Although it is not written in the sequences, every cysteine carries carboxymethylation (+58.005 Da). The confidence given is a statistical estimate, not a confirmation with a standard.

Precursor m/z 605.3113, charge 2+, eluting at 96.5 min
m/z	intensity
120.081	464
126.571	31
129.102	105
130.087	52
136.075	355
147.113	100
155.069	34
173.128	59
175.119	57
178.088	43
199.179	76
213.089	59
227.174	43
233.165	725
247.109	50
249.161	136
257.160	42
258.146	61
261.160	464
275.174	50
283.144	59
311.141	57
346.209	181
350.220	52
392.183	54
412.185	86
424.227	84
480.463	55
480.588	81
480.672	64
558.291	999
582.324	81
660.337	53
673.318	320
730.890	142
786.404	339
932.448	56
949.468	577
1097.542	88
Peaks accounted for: 147.113 [y1 +K], 275.174 [y2 +Q], 346.209 [y3 +A], 558.291 [y5 +PD], 673.318 [y6 +D], 786.404 [y7 +L], 949.468 [y8 +Y], 261.160 [b2 +LF], 424.227 [b3 +Y], 129.102 [y1-18], 130.087 [y1-17], 258.146 [y2-17], 932.448 [y8-17], 233.165 [a2], 213.089 [internal-DP], 283.144 [internal-FY-28], 311.141 [internal-FY], 392.183 [internal-YLD], 412.185 [internal-PDAQ], 120.081 [imm(F)], 136.075 [imm(Y)]
Ranked matches:
- LFYLDPDAQK [0.99]
Chemical formula: C57H84N12O17; Backbone bonds with an ion: 7 of 9; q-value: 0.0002; Protein match: Dedicator of cytokinesis protein 9 (DOCK9, Q9BZ29); Protein positions: 338-347; Residues whose order the peaks leave open: L1-F2, P6-D7

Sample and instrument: Sample species: Homo sapiens. Experimental condition: material: immortalized podocytes, streptavidin pulldown; treatment: BioID bait Rac1; genotype: nucleotide-free mutant. Digested with trypsin. Measured on Orbitrap Fusion.